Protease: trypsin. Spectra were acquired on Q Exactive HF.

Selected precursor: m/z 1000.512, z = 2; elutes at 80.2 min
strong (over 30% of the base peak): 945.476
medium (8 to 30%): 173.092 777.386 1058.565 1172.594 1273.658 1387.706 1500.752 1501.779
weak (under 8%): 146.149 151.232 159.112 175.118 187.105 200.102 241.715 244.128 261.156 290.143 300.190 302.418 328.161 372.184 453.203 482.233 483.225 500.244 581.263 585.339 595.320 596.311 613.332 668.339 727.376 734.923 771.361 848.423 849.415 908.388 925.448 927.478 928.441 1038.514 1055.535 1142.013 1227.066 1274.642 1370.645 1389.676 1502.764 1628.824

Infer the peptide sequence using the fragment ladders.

A precursor at m/z 1000.512 with charge 2+ means a neutral mass of 1999.009 Da.

From a start of water plus a proton (19.018), the y ions read from the C-terminal end:
y1 175.118: +156.100 = R
y2 290.143: +115.025 = D
y3 453.203: +163.060 = Y
y4 581.263: +128.060 = Q
y6 777.386: +196.123 = a gap that may be P + V (this step gives no order)
y7 848.423: +71.037 = A
y8 945.476: +97.053 = P
y9 1058.565: +113.089 = L/I
y10 1172.594: +114.029 = N
y11 1273.658: +101.064 = T
y12 1387.706: +114.048 = N
MH+ - last y ion: 612.31 = residues left unassigned

Reading the b ions from the N-terminus, with a proton (1.007) as the start:
b2 173.092: +172.085 = a gap that may be A + T (this step gives no order)
b3 244.128: +71.036 = A
b4 372.184: +128.056 = Q
b5 500.244: +128.060 = Q
b6 613.332: +113.088 = L/I
b7 727.376: +114.044 = N
b ion 1055.535: +328.159 = residues left unassigned

So far the sequence reads <gap 172.085>AQQLNTNLPA<gap 196.123>QYDR, with masses in place of the unread parts. L is written for L/I.

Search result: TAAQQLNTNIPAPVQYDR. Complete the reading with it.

The gap of 172.085 is TA, calculated 172.085.
The gap of 196.123 is PV, calculated 196.121.
Its calculated mass is 1999.012 Da, and the precursor gives 1999.009.

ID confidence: almost certain
Fragment annotation:
b2: 173.092
y1: 175.118
int AQ: 200.102
b3: 244.128
y2: 290.143
int AQQ: 328.161
b4: 372.184
y3: 453.203
b5-H2O: 482.233
b5-NH3: 483.225
b5: 500.244
y4: 581.263
b6-H2O: 595.320
b6-NH3: 596.311
b6: 613.332
b7: 727.376
y6: 777.386
y7: 848.423
b9-NH3: 925.448
y8-H2O: 927.478
y8-NH3: 928.441
y8: 945.476
b10-NH3: 1038.514
b10: 1055.535
y9: 1058.565
y10: 1172.594
y11: 1273.658
y12-NH3: 1370.645
y12: 1387.706
y13: 1500.752
y14: 1628.824